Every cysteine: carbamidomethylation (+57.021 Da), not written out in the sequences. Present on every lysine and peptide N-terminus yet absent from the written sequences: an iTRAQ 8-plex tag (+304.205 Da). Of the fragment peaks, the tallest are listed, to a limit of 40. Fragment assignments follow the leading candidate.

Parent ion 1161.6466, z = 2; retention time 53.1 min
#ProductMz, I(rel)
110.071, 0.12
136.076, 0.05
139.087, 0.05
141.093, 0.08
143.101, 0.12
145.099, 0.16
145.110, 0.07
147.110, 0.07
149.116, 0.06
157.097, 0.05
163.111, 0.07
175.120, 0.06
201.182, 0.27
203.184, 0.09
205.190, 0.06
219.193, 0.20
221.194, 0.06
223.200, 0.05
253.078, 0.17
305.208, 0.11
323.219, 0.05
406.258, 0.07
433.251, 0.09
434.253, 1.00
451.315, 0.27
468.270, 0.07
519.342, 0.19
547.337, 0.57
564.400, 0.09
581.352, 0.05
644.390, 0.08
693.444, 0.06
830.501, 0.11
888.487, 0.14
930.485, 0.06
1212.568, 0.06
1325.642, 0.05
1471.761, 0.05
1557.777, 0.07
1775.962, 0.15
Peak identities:
m/z 451.315: y1+ +K
m/z 564.400: y2+ +I
m/z 693.444: y3+ +E
m/z 830.501: y4+ +H
m/z 1775.962: y12+
m/z 888.487: y12++
m/z 434.253: b1+ +E
m/z 547.337: b2+ +L
m/z 644.390: b3+ +P
m/z 406.258: a1+
m/z 519.342: a2+
m/z 110.071: imm(H)
Suggested sequence: ELPPLFNFTEHEIK (confidence 99%)
Modified residues: only the fixed ones; Monoisotopic mass: 2321.2881 Da; Intensity explained: 54%; Bond coverage: 7 of 13; Protein match: GSK3beta (GSK3beta, A0A1S6LQ19); Location: 353-366; Protein's organism: Penaeus vannamei; Precursor neutral mass: 2321.279 Da

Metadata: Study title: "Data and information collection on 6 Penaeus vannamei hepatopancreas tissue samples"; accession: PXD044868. Origin (species): Penaeus vannamei. Sample conditions: material: hepatopancreas; treatment: white spot syndrome virus infection; time: 12 h post infection. Cleavage enzyme: trypsin. Tandem mass spectra were obtained on Q Exactive HF.